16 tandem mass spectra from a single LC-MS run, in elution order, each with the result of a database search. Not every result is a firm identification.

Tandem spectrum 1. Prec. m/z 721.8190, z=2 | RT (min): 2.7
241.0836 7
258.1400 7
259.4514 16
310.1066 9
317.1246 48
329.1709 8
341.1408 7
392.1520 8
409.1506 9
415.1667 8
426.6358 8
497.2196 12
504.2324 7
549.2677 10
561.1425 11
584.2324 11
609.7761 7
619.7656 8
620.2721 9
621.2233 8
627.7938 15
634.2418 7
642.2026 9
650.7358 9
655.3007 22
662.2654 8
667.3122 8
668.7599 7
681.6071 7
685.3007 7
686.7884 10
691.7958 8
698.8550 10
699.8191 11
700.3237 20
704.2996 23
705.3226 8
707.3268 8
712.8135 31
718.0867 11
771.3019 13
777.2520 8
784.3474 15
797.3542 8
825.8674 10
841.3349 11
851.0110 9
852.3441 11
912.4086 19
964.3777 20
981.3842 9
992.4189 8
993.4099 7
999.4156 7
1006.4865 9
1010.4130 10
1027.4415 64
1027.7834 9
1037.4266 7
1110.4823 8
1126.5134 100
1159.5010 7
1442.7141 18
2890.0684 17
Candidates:
1. (cam)-MQVDQEEGGHQK, probability 35%
Observed mass: 1441.623 Da
Peak assignments:
655.3007  y6
784.3474  y7
912.4086  y8
1027.4415  y9
1126.5134  y10
627.7938  y11^2
317.1246  b2
258.1400  y2-17
1010.4130  y9-17
771.3019  b6-17
712.8135  precursor-18^2

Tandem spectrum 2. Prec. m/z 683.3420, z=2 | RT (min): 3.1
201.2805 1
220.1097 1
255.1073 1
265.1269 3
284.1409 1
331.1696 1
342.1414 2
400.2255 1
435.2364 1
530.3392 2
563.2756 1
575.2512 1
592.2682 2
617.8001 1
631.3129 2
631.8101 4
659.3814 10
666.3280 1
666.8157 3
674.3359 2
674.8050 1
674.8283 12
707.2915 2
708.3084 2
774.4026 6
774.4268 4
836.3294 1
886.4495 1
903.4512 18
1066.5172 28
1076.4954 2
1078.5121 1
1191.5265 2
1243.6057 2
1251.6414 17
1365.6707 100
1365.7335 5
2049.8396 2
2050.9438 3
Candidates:
1. (cam)-NKYEDEINKR, probability 80%
2. NK(cam)YEDEINKR, probability 10%
The site of the modification is ambiguous.
Observed mass: 1364.669 Da
Peak assignments (first sequence):
530.3392  y4
659.3814  y5
774.4026  y6
903.4512  y7
1066.5172  y8
592.2682  b4
707.2915  b5
836.3294  b6
400.2255  y3-17
575.2512  b4-17
435.2364  a3
674.3359  precursor-18^2
674.8283  precursor-17^2
1365.6707  precursor

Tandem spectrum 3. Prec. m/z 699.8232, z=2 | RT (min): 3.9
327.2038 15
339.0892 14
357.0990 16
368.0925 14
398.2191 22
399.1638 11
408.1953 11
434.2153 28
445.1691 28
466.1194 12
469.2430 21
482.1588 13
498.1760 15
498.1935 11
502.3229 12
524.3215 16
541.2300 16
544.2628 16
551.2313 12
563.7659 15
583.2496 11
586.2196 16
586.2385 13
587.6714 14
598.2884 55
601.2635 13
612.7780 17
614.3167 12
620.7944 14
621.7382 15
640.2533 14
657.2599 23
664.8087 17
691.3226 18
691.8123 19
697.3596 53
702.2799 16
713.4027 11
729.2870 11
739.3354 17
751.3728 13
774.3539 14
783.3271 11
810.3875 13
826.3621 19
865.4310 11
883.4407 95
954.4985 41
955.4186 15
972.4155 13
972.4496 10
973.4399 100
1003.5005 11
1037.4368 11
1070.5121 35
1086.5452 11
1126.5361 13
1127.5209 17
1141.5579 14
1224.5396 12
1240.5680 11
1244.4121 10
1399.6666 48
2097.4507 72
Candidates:
1. ASNGDAWVEAH(cam)GK, probability 70%
Observed mass: 1397.632 Da
Peak assignments:
398.2191  y3
469.2430  y4
598.2884  y5
697.3596  y6
883.4407  y7
1126.5361  y10
563.7659  y10^2
1240.5680  y11
620.7944  y11^2
445.1691  b5
702.2799  b7
865.4310  y7-18
498.1935  b6-18
783.3271  b8-18
691.3226  precursor-17^2

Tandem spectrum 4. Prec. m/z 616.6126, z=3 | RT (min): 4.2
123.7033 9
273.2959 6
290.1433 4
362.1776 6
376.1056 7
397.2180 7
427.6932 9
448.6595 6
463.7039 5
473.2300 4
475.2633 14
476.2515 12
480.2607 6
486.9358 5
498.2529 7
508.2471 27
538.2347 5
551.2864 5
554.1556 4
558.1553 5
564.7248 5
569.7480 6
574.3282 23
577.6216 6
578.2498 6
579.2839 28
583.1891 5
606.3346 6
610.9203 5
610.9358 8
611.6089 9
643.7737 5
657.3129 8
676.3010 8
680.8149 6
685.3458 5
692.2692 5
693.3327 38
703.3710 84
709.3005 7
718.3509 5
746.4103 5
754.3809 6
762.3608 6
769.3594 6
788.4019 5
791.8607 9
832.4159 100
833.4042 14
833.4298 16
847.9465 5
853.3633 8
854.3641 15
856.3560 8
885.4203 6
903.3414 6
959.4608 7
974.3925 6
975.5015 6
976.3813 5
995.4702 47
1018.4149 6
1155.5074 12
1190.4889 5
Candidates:
1. HELQANC(cam)YEEVK(cam)DR, probability 60%
2. HELQANC(cam)YEEVKD(cam)R, probability 10%
The site of the modification is ambiguous.
Observed mass: 1846.816 Da
Peak assignments (first sequence):
290.1433  y2
475.2633  y3
574.3282  y4
703.3710  y5
832.4159  y6
995.4702  y7
498.2529  y7^2
1155.5074  y8
578.2498  y8^2
508.2471  b4
579.2839  b5
693.3327  b6
853.3633  b7
569.7480  y8-17^2
362.1776  b3-18
676.3010  b6-17
564.7248  b9-17^2
610.9358  precursor-17^3

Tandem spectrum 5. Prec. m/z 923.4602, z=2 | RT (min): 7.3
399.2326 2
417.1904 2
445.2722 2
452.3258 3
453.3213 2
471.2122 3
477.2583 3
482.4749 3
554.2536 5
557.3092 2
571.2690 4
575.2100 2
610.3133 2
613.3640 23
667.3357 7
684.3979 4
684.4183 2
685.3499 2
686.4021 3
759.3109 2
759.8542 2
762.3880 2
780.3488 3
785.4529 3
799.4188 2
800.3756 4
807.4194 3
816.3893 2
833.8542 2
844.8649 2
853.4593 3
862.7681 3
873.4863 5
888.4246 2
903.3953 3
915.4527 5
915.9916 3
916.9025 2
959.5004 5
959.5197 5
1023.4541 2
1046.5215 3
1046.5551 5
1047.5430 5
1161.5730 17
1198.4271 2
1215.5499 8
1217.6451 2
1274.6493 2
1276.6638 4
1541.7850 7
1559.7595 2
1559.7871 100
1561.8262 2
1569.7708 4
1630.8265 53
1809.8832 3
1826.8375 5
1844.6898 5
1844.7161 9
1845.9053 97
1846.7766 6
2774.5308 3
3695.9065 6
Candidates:
1. (cam)-SAAPSTLDSSSTAPAQLGK, probability 70%
Observed mass: 1844.906 Da
Peak assignments:
445.2722  y4
613.3640  y6
684.3979  y7
785.4529  y8
959.5197  y10
1046.5551  y11
1161.5730  y12
1274.6493  y13
1559.7871  y16
1630.8265  y17
471.2122  b5
685.3499  b7
800.3756  b8
1541.7850  y16-18
807.4194  y17-17^2
554.2536  b6-18
667.3357  b7-18
1215.5499  b13-18
1845.9053  precursor

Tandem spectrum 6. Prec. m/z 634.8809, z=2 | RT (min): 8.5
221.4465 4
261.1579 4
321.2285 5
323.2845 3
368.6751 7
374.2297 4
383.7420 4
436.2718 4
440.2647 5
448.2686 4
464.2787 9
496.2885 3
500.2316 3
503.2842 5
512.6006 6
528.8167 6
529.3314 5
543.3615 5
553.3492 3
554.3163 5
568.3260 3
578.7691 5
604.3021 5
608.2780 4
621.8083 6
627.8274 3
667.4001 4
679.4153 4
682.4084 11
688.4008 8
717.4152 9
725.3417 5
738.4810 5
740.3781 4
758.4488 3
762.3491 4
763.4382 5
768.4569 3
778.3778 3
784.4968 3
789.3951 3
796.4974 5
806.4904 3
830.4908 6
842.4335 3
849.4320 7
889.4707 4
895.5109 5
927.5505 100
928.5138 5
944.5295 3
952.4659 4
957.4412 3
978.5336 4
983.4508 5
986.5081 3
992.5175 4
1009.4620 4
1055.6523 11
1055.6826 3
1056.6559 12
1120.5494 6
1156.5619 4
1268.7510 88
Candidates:
1. (cam)-GVKPITLELGGK, probability 65%
Observed mass: 1267.747 Da
Peak assignments:
261.1579  y3
503.2842  y5
717.4152  y7
830.4908  y8
927.5505  y9
464.2787  y9^2
1055.6523  y10
383.7420  b7^2
895.5109  b8
448.2686  b8^2
496.2885  b9-17^2
1268.7510  precursor
554.3163  internal PITLE
667.4001  internal PITLEL
1056.6559  y10 13C

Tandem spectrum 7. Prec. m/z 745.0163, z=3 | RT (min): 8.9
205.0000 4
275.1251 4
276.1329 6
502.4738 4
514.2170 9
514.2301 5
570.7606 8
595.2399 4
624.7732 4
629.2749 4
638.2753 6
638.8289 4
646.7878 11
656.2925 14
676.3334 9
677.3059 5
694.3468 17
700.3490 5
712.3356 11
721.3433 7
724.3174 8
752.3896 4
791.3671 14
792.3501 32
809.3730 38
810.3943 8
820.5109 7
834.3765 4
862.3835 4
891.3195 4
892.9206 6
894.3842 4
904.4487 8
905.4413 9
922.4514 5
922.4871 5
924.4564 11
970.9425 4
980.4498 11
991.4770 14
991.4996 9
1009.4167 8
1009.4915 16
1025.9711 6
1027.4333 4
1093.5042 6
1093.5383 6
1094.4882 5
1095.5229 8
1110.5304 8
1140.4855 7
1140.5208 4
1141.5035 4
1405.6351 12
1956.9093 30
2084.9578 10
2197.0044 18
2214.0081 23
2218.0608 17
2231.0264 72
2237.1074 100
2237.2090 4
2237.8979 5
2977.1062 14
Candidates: no peptide assigned
Observed mass: 2232.027 Da

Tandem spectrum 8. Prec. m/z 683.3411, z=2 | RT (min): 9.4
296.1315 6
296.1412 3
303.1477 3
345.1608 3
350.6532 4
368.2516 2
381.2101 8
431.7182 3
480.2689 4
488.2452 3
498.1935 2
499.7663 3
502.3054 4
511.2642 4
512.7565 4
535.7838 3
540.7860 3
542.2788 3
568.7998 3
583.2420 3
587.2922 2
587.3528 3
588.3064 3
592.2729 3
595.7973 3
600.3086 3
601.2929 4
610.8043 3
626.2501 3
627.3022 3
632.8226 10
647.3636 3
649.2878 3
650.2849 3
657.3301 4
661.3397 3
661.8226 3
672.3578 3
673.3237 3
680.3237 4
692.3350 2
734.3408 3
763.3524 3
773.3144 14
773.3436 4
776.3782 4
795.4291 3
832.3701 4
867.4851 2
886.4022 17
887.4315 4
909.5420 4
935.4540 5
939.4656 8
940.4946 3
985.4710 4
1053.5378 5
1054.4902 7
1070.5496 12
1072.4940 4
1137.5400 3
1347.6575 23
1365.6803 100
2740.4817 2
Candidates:
1. TH(cam)SDQFLVSFK, probability 75%
Observed mass: 1364.668 Da
Peak assignments:
381.2101  y3
1070.5496  y9
535.7838  y9^2
632.8226  y10^2
296.1315  b2
498.1935  b4
626.2501  b5
773.3144  b6
886.4022  b7
985.4710  b8
1072.4940  b9
1053.5378  y9-17
1054.4902  b9-18
601.2929  b10-18^2
1365.6803  precursor

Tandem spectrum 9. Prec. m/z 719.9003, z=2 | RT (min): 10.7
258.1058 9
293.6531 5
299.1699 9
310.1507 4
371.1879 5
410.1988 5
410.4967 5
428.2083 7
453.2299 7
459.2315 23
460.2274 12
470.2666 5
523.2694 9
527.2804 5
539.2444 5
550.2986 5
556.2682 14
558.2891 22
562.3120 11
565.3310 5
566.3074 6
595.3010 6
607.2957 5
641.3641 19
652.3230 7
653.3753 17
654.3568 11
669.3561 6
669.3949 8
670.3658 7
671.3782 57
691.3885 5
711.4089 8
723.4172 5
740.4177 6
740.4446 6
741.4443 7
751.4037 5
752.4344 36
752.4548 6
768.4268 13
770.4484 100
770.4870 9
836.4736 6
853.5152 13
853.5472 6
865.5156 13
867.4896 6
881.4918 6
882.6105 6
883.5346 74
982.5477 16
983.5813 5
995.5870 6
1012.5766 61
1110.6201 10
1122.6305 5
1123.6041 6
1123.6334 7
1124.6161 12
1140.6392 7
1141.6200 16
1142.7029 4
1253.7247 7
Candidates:
1. GQIQEIVLVGGST(-h2o)R, probability 55%
2. GQIQEIVLVGGS(-h2o)TR, probability 35%
The site of the modification is ambiguous.
Observed mass: 1437.786 Da
Peak assignments (first sequence):
459.2315  y5
558.2891  y6
671.3782  y7
770.4484  y8
883.5346  y9
1012.5766  y10
1140.6392  y11
1253.7247  y12
691.3885  y13^2
299.1699  b3
556.2682  b5
669.3561  b6
768.4268  b7
881.4918  b8
653.3753  y7-18
654.3568  y7-17
752.4344  y8-18
865.5156  y9-18
1122.6305  y11-18
1123.6041  y11-17
562.3120  y11-17^2
410.1988  b4-17
539.2444  b5-17
652.3230  b6-17
751.4037  b7-17
641.3641  a6
853.5152  a8
258.1058  internal QE

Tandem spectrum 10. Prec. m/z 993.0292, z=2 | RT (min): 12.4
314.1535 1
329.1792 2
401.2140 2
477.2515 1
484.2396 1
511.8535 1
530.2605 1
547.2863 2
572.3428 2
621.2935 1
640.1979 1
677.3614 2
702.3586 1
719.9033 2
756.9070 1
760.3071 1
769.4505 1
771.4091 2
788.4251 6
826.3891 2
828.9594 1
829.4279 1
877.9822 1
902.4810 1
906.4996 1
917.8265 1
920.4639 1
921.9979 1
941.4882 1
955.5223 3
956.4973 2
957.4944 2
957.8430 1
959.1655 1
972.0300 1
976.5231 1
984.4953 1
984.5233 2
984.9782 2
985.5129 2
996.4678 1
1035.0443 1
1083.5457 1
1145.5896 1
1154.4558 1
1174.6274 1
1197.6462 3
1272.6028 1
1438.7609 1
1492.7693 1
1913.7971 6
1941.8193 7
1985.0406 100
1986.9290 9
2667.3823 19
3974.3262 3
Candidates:
1. (cam)-SALFAQINQGESITHALK, probability 35%
Observed mass: 1984.044 Da
Peak assignments:
769.4505  y7
955.5223  y9
1438.7609  y13
329.1792  b3
547.2863  b5
788.4251  b7
902.4810  b8
1492.7693  y14-17
771.4091  b7-17
984.5233  precursor-17^2
1985.0406  precursor

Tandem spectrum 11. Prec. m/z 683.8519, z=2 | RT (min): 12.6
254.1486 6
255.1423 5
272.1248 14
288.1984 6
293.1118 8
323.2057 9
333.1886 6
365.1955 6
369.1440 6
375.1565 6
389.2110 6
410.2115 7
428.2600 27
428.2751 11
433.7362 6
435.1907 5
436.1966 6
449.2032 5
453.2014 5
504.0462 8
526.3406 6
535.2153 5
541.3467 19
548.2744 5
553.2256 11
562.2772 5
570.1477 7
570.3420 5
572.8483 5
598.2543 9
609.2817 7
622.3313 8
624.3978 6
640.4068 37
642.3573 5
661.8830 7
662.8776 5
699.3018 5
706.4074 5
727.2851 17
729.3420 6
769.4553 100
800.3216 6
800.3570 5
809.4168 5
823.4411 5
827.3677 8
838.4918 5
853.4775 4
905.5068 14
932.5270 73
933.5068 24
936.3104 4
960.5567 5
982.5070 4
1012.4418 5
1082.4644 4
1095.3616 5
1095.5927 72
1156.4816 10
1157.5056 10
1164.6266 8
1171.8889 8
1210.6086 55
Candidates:
1. (cam)-VDYYEVLGVPR, probability 85%
Modified residues: carbamidomethylation on the N-terminus
Formula: C63H95N15O19
Matched intensity: 58%
From protein: DnaJ homolog subfamily B member 3 (Dnajb3, O35723)
Organism: Mus musculus
Observed mass: 1365.689 Da
Peak assignments:
428.2600  y4
541.3467  y5
640.4068  y6
769.4553  y7
932.5270  y8
1095.5927  y9
1210.6086  y10
272.1248  b2
435.1907  b3
598.2543  b4
727.2851  b5
255.1423  y2-17
699.3018  a5
254.1486  internal GVP
293.1118  internal YE

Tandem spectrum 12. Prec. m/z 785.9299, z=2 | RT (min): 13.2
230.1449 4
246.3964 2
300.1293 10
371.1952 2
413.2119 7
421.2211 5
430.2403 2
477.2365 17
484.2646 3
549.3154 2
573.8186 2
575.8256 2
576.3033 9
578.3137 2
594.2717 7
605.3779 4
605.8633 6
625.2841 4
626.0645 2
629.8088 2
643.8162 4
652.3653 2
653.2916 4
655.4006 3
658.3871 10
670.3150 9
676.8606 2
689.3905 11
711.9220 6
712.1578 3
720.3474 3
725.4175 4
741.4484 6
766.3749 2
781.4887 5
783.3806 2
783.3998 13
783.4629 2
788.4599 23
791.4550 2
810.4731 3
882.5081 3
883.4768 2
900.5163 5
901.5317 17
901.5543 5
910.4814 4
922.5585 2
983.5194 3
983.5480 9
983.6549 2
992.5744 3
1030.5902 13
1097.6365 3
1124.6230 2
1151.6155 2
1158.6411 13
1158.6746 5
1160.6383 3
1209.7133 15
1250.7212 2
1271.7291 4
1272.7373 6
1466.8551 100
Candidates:
1. KS(-h2o)DIDEIVLVGGSTR, probability 30%
2. KSD(-h2o)IDEIVLVGGSTR, probability 20%
3. KSDID(-h2o)EIVLVGGSTR, probability 20%
The site of the modification is ambiguous.
Observed mass: 1569.845 Da
Peak assignments (first sequence):
477.2365  y5
576.3033  y6
689.3905  y7
788.4599  y8
901.5543  y9
1030.5902  y10
670.3150  b6
783.3806  b7
1151.6155  b11
766.3749  b7-17

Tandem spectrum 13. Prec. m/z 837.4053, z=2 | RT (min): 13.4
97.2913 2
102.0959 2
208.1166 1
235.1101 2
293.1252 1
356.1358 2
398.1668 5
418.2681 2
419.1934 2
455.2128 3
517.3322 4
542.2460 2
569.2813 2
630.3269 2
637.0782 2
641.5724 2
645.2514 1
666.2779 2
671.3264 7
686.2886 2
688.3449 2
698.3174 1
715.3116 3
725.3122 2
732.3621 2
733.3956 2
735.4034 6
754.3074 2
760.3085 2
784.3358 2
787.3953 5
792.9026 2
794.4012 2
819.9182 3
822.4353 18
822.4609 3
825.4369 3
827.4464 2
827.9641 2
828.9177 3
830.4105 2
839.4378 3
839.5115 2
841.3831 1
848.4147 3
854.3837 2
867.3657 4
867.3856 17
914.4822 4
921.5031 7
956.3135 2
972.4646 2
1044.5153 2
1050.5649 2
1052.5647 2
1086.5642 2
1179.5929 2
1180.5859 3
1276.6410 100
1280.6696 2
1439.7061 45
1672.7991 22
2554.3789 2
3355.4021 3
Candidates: not identified
Observed mass: 1672.796 Da

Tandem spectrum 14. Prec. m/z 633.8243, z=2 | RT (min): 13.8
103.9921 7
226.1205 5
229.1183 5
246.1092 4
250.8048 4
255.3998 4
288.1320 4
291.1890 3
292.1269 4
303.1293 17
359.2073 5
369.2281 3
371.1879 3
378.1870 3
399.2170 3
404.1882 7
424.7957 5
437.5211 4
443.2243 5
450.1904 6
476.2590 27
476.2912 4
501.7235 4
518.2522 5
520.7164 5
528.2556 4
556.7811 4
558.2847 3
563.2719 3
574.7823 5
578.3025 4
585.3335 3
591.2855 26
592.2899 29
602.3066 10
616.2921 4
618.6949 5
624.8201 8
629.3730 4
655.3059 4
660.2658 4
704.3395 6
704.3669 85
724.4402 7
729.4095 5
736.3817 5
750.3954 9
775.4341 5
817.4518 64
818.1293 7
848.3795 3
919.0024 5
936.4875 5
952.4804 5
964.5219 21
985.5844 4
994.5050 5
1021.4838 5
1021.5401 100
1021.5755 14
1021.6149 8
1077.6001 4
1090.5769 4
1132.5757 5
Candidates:
1. (cam)-STGFILDGFPR, probability 70%
Observed mass: 1265.634 Da
Peak assignments:
476.2590  y4
591.2855  y5
704.3669  y6
817.4518  y7
964.5219  y8
1021.5401  y9
246.1092  b2
303.1293  b3
450.1904  b4
563.2719  b5
624.8201  precursor-18^2
229.1183  internal LD

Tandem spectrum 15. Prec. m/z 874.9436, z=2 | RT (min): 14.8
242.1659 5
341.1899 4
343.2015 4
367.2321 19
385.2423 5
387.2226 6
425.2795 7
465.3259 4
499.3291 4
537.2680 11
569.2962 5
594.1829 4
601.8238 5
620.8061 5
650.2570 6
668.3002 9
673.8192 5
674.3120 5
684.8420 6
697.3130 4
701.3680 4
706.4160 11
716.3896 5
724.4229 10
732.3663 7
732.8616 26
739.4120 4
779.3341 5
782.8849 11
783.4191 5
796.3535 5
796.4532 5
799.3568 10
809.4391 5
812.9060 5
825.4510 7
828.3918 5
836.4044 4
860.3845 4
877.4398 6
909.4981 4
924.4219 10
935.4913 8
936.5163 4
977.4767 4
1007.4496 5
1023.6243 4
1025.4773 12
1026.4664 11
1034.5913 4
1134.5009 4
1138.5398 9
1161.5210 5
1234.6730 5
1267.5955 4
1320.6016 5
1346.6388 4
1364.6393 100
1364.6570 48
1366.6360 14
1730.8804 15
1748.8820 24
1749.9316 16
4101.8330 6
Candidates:
1. ALTVPELTQQMFD(cam)AK, probability 60%
2. ALTVPELTQQM(cam)FDAK, probability 5%
The site of the modification is ambiguous.
Observed mass: 1747.873 Da
Peak assignments (first sequence):
537.2680  y4
668.3002  y5
796.3535  y6
924.4219  y7
1025.4773  y8
1138.5398  y9
1267.5955  y10
1364.6570  y11
732.3663  y12^2
782.8849  y13^2
385.2423  b4
724.4229  b7
779.3341  y6-17
1007.4496  y8-18
1346.6388  y11-18
673.8192  y11-18^2
674.3120  y11-17^2
367.2321  b4-18
706.4160  b7-18
936.5163  b9-17
1748.8820  precursor

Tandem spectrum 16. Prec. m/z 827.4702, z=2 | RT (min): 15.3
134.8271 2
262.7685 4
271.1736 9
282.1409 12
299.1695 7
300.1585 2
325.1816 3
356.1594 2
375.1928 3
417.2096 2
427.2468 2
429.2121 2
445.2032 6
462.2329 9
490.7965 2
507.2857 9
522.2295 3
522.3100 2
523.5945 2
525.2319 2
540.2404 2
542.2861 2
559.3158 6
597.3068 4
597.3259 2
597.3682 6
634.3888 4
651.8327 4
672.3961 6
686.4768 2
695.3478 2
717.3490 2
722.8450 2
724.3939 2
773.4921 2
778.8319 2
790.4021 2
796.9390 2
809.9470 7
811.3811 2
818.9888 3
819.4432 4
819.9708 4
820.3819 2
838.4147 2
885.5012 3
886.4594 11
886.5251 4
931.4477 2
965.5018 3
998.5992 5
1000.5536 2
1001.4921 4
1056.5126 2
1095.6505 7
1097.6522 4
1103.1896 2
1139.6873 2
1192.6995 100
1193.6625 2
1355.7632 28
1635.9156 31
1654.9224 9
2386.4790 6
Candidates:
1. (cam)-QIYPPINVLPSLSR, probability 70%
Observed mass: 1652.926 Da
Peak assignments:
559.3158  y5
672.3961  y6
885.5012  y8
998.5992  y9
1095.6505  y10
1192.6995  y11
1355.7632  y12
299.1695  b2
462.2329  b3
542.2861  y5-17
490.7965  y9-18^2
282.1409  b2-17
445.2032  b3-17
965.5018  b8-17
271.1736  a2
634.3888  internal PPINVL

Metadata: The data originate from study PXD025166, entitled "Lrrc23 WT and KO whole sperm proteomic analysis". Sample origin: Mus musculus. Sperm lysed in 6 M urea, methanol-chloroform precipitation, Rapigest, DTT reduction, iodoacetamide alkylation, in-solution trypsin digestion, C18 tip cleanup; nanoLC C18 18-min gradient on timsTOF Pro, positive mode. Recorded for this sample: material: sperm; genotype: wild type; extract: urea lysate, trypsin digest. Enzyme: trypsin. Spectra from timsTOF Pro.